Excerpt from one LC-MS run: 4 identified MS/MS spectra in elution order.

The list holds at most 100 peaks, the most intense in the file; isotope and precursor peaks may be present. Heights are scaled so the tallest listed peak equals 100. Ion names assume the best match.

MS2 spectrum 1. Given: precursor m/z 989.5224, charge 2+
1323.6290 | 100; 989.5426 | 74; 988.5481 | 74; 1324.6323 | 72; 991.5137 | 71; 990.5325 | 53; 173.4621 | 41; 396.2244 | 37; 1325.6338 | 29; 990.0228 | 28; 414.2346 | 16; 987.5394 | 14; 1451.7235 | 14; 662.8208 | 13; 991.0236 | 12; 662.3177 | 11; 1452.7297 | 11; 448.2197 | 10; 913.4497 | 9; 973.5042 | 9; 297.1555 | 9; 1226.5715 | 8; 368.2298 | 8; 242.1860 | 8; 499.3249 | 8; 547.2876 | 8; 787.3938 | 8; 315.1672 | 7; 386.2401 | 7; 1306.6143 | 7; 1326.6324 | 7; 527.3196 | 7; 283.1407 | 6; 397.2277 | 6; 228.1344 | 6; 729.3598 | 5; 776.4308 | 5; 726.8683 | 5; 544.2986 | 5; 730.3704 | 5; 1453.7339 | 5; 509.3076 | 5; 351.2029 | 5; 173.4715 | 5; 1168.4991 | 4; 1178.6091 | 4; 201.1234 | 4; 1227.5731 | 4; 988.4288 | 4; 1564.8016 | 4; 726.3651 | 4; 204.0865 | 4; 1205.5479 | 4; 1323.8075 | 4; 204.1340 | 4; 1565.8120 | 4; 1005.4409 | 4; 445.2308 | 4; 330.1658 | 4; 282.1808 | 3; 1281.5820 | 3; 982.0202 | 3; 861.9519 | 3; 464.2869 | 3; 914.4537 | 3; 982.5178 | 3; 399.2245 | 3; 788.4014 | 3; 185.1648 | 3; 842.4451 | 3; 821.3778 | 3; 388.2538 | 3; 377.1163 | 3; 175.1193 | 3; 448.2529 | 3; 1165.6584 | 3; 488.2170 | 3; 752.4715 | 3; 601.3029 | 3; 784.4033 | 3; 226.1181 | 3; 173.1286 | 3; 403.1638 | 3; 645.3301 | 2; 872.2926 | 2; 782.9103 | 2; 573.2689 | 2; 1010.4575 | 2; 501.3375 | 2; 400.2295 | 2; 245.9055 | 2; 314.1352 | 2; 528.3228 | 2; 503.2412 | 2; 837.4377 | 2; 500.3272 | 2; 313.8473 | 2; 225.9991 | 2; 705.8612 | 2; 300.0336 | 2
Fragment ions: 784.4033 -> y6, 913.4497 -> y7, 1226.5715 -> y10, 1323.6290 -> y11, 662.3177 -> y11 2+, 1451.7235 -> y12, 726.3651 -> y12 2+, 1564.8016 -> y13, 782.9103 -> y13 2+, 228.1344 -> b3, 315.1672 -> b4, 414.2346 -> b5, 527.3196 -> b6, 752.4715 -> b8, 226.1181 -> y2-H2O, 1010.4575 -> y8-H2O, 297.1555 -> b4-H2O, 396.2244 -> b5-H2O, 509.3076 -> b6-H2O, 386.2401 -> a5, 499.3249 -> a6, 314.1352 -> internal PTD, 397.2277 -> b5-H2O isotope, 500.3272 -> a6 isotope, 528.3228 -> b6 isotope, 662.8208 -> y11 2+ isotope, 726.8683 -> y12 2+ isotope, 914.4537 -> y7 isotope, 1227.5731 -> y10 isotope, 1324.6323 -> y11 isotope, 1325.6338 -> y11 2nd isotope, 1326.6324 -> y11 3rd isotope, 1452.7297 -> y12 isotope, 1453.7339 -> y12 2nd isotope, 1565.8120 -> y13 isotope
Proposed peptide: GGLSVIKPPTDEQQQRPQ, strong
Calculated mass: 1977.0280 Da; Precursor mass error: +1.2 ppm

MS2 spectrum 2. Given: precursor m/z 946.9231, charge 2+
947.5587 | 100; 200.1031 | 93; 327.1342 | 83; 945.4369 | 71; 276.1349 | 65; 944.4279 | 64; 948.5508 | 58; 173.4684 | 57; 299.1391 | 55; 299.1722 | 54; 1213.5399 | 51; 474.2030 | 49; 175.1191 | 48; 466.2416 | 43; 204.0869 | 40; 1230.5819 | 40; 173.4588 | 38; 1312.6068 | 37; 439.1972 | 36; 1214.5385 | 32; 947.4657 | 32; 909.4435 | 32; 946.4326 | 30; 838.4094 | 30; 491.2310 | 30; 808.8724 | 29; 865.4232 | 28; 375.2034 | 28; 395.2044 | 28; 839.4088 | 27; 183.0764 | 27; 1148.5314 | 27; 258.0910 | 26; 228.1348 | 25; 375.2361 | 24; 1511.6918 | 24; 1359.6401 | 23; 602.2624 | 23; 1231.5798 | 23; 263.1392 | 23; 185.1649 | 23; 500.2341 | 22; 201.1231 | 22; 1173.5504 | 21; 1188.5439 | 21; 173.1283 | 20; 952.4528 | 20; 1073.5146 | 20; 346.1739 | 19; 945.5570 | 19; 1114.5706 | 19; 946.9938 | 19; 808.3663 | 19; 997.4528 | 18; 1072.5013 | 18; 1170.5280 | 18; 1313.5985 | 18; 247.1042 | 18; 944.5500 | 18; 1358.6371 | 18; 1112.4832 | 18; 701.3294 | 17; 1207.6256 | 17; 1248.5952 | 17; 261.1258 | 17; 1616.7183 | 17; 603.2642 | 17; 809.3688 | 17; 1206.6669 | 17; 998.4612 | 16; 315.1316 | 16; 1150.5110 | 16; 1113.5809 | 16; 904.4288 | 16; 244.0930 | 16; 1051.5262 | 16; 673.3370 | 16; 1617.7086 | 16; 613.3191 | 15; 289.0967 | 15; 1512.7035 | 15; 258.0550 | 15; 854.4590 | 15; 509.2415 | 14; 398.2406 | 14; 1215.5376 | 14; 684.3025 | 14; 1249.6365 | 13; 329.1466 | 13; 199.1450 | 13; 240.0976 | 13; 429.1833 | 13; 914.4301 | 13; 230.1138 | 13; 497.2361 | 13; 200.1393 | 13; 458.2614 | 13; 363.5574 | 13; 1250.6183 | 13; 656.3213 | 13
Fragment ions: 175.1191 -> y1, 466.2416 -> y4, 838.4094 -> y8, 909.4435 -> y9, 1072.5013 -> y10, 1173.5504 -> y11, 1230.5819 -> y12, 1358.6371 -> y13, 808.3663 -> y15 2+, 1213.5399 -> y12-NH3, 808.8724 -> y15 2+ isotope, 809.3688 -> y15 2+ 2nd isotope, 839.4088 -> y8 isotope, 1214.5385 -> y12-NH3 isotope, 1215.5376 -> y12-NH3 2nd isotope, 1231.5798 -> y12 isotope, 1359.6401 -> y13 isotope
Proposed peptide: SSTPC[Carbamidomethyl]QGTYAGSLDFGSR at M+2, strong
Calculated mass: 1889.8214 Da

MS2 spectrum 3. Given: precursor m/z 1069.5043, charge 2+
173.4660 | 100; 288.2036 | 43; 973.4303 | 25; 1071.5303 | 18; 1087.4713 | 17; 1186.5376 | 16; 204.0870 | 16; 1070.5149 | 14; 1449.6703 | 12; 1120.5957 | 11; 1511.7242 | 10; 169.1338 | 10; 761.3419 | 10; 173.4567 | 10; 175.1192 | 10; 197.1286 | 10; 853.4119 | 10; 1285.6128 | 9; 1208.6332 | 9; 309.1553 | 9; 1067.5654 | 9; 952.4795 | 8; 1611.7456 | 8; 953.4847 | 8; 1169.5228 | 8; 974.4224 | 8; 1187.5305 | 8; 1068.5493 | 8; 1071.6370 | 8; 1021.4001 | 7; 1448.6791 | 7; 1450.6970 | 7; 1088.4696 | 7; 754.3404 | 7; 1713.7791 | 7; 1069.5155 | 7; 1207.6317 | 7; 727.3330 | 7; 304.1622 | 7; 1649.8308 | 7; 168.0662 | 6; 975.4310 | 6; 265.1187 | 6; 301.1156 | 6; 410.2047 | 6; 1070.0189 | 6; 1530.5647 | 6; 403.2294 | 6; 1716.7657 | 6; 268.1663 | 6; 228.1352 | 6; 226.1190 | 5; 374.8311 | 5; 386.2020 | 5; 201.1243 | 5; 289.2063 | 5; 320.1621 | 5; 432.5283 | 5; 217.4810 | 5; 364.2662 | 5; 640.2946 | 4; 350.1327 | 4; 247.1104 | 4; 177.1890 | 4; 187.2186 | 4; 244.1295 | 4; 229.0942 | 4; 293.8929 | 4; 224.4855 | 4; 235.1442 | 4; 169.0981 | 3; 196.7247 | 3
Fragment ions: 175.1192 -> y1, 288.2036 -> y2, 403.2294 -> y3, 761.3419 -> y6, 973.4303 -> y8, 1087.4713 -> y9, 1186.5376 -> y10, 1285.6128 -> y11, 1448.6791 -> y12, 1611.7456 -> y13, 197.1286 -> b2, 268.1663 -> b3, 853.4119 -> b8, 952.4795 -> b9, 386.2020 -> y3-NH3, 1169.5228 -> y10-NH3, 169.1338 -> a2, 1069.5155 -> p 2+, 226.1190 -> internal PAG, 289.2063 -> y2 isotope, 953.4847 -> b9 isotope, 1070.0189 -> p 2+ isotope, 1070.5149 -> p 2+ 2nd isotope, 1088.4696 -> y9 isotope, 1187.5305 -> y10 isotope, 1449.6703 -> y12 isotope
Proposed peptide: VPAGTTYYVVNPDNDEN[Deamidated]LR, very strong
Calculated mass: 2136.9964 Da; Precursor mass error: -1.1 ppm

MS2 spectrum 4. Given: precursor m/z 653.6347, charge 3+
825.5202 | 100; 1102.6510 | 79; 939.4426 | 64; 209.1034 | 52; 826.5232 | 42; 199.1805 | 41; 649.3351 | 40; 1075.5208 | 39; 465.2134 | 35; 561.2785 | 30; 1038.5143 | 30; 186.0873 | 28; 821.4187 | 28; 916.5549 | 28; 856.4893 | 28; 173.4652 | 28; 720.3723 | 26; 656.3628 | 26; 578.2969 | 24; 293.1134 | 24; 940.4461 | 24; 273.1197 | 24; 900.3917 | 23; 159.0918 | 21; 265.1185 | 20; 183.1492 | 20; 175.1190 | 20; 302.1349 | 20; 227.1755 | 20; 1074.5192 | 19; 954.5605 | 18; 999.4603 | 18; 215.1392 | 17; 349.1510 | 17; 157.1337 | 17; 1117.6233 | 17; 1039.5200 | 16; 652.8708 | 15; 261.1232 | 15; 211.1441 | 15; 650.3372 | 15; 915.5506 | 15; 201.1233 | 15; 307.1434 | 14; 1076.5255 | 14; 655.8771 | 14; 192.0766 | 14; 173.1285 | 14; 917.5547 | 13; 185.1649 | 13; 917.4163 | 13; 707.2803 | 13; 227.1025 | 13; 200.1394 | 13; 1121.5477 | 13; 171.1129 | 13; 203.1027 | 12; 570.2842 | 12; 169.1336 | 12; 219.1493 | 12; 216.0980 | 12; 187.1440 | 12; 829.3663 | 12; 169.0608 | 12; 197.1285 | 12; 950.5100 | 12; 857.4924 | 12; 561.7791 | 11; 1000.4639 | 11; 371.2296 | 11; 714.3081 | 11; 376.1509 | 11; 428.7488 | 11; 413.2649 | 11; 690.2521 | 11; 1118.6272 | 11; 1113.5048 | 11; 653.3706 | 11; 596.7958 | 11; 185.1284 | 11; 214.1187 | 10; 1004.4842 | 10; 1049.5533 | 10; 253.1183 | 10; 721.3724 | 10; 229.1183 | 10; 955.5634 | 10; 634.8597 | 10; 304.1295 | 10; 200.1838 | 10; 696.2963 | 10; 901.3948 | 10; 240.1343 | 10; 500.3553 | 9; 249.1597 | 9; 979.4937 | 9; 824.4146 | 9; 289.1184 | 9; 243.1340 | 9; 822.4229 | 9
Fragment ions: 203.1027 -> y2, 829.3663 -> y8, 293.1134 -> b2, 707.2803 -> b6, 917.4163 -> b8, 714.3081 -> y7-H2O, 690.2521 -> b6-NH3, 900.3917 -> b8-NH3, 999.4603 -> b9-NH3, 1113.5048 -> b10-NH3, 265.1185 -> a2, 159.0918 -> imm W, 901.3948 -> b8-NH3 isotope, 1000.4639 -> b9-NH3 isotope
Proposed peptide: YEGNWGPLVNPESQQGSP, strong
Calculated mass: 1957.8806 Da; Precursor mass error: +0.8 ppm

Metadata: Experimental condition: organism: mouse gut microbiome with Escherichia coli spike-in; material: feces peptides spiked with E. coli peptides; treatment: 13C-labeled E. coli peptide spike-in; dose: 2 atom% 13C. Protein cleavage by trypsin. MS instrument: Orbitrap Fusion | fragmentation: HCD.